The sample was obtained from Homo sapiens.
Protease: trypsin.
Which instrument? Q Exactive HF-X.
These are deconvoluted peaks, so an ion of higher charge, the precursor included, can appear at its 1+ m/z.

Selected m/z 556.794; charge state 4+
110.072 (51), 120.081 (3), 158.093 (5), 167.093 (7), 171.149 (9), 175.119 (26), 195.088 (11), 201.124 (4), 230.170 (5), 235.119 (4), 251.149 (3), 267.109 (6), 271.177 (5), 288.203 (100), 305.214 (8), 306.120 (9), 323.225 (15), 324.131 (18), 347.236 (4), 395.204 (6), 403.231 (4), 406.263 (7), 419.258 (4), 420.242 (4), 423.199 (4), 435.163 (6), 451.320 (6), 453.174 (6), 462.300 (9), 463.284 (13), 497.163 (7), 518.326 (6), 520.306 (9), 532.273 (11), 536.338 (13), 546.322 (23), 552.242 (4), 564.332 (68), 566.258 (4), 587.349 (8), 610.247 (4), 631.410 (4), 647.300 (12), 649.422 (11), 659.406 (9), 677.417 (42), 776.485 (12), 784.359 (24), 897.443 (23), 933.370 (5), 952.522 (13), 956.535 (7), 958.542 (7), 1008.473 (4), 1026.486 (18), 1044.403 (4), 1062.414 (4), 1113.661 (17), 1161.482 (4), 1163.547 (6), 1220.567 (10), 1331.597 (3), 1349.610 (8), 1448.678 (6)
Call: [TMTpro]-TGTIVVEGHELHDEDIR (confident, 99%)
Modifications: a TMTpro tag on the N-terminus
Chemical formula: C89[13C]7H155N25[15N]2O33
Monoisotopic mass: 2223.1456 Da
Explained intensity: 77%
Cleavages seen: 16 of 16
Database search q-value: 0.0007
From protein: Isoleucine--tRNA ligase, cytoplasmic (IARS1, P41252)
Taxon: Homo sapiens
Order not shown by the fragments: none
Fragment assignments: 288.203 y2, 564.332 b3, 110.072 imm(H), 677.417 b4, 175.119 y1, 784.359 y6, 897.443 y7, 546.322 b3-H2O, 324.131 EGH internal, 1026.486 y8, 536.338 a3, 463.284 b2, 647.300 y5, 776.485 b5, 532.273 y4, 649.422 a4, 195.088 GH internal, 1220.567 y10, 306.120 EGH-H2O internal, 659.406 b4-H2O, 305.214 whole tag, 1349.610 y11, 406.263 b1, 497.163 HDED internal, 167.093 GH-CO internal, 1163.547 y9, 1448.678 y12, 453.174 EGHE internal, 267.109 HE internal, 158.093 y1-NH3, 271.177 y2-NH3, 423.199 VEGH internal, 403.231 y3, 1008.473 y8-H2O, 251.149 LH internal, 1331.597 y11-H2O